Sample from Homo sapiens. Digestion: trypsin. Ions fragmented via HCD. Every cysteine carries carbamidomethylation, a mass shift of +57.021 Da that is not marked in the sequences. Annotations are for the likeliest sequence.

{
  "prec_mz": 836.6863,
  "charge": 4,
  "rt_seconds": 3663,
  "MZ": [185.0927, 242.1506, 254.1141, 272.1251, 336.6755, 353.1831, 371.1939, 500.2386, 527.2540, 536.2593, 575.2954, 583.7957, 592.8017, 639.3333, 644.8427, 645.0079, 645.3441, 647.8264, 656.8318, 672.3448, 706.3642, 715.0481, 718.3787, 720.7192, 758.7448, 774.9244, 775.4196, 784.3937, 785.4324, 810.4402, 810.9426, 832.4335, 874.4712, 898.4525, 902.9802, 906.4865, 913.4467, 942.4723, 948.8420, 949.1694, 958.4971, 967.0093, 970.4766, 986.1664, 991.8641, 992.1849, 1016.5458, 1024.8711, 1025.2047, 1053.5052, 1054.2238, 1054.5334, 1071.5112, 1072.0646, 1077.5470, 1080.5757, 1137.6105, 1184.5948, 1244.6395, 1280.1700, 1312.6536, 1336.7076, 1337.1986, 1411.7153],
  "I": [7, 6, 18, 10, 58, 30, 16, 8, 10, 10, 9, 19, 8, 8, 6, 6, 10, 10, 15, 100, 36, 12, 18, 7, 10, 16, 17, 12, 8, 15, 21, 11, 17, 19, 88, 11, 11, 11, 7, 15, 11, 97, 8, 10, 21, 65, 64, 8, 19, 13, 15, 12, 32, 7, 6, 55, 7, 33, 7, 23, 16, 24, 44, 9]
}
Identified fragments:
| m/z | ion |
|---|---|
| 575.2954 | y6 |
| 672.3448 | y7 +P |
| 336.6755 | y7++ |
| 785.4324 | y8 +L |
| 644.8427 | y12++ |
| 718.3787 | y13++ +F |
| 774.9244 | y14++ +L |
| 810.4402 | y15++ +A |
| 874.4712 | y16++ +Q |
| 902.9802 | y17++ +G |
| 967.0093 | y18++ +Q |
| 645.0079 | y18+++ |
| 1016.5458 | y19++ +V |
| 1080.5757 | y20++ +Q |
| 720.7192 | y20+++ |
| 948.8420 | y26+++ |
| 991.8641 | y27+++ +E |
| 1024.8711 | y28+++ +V |
| 185.0927 | b2 +[+42.0106]-AA |
| 272.1251 | b3 +S |
| 371.1939 | b4 +V |
| 500.2386 | b5 +E |
| 784.3937 | b7 +QR |
| 913.4467 | b8 +E |
| 1071.5112 | b10 +GT |
| 536.2593 | b10++ |
| 1184.5948 | b11 +I |
| 592.8017 | b11++ |
| 1312.6536 | b12 +Q |
| 656.8318 | b12++ |
| 1411.7153 | b13 +V |
| 706.3642 | b13++ |
| 898.4525 | b17++ |
| 1244.6395 | b22++ |
| 1280.1700 | b23++ +A |
| 1336.7076 | b24++ +L |
| 958.4971 | y18-NH3++ |
| 1072.0646 | y20-NH3++ |
| 254.1141 | b3-H2O |
| 353.1831 | b4-H2O |
| 1053.5052 | b10-H2O |
| 527.2540 | b10-H2O++ |
| 583.7957 | b11-H2O++ |
| 647.8264 | b12-H2O++ |
| 832.4335 | parent-NH3++++ |
| 242.1506 | IQ internal |
| 645.3441 | y18+++ 13C |
| 775.4196 | y14++ 13C |
| 810.9426 | y15++ 13C |
| 949.1694 | y26+++ 13C |
| 1025.2047 | y28+++ 13C |
| 1337.1986 | b24++ 13C |
Rank 1: [+42.0106]-AASVEQREGTIQVQGQALFFREALPGSGQAR 0.99
PTMs: acetylation on the N-terminus
Formula: C144H231N45O47
Calculated mass: 3342.7069 Da
Bond coverage: 20 of 30
Protein match: Putative protein-lysine deacylase ABHD14B (ABHD14B, Q96IU4)
Residues: 2-32
Precursor neutral mass: 3342.716 Da